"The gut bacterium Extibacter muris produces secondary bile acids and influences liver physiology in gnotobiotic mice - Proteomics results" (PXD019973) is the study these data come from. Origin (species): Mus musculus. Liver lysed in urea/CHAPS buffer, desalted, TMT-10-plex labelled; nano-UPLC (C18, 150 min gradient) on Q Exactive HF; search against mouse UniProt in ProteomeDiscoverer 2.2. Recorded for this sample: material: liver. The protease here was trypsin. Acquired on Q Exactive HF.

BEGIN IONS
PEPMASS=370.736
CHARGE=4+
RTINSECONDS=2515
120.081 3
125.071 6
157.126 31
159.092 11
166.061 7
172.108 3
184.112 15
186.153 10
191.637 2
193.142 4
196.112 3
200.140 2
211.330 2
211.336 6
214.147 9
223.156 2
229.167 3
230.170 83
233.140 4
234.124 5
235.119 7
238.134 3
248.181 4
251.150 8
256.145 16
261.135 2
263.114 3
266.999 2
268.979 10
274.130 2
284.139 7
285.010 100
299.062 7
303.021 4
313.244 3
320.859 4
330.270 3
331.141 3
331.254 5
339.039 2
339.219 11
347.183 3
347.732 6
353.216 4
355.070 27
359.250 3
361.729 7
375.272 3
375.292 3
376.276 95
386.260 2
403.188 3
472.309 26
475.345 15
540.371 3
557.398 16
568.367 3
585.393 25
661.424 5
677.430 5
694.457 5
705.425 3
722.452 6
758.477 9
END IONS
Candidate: K[TMT6plex]NIHPWVK[TMT6plex] (toss-up, 50%); or [TMT6plex]-KNIHPWVK[TMT6plex] (toss-up, 45%)
Positional isomers that this scan does not fully resolve.
Taxon: Mus musculus; Measured neutral mass: 1478.915 Da
Annotated peaks, assuming the first:
ion	m/z
y1	376.276
y2	475.345
y3	661.424
y4	758.477
b2	472.309
b3	585.393
b4	722.452
b4^2+	361.729
y1-NH3	359.250
b3-NH3	568.367
b4-NH3	705.425
b4-NH3^2+	353.216
a1	330.270
a3	557.398
a4	694.457
imm W	159.092
tag ion	230.170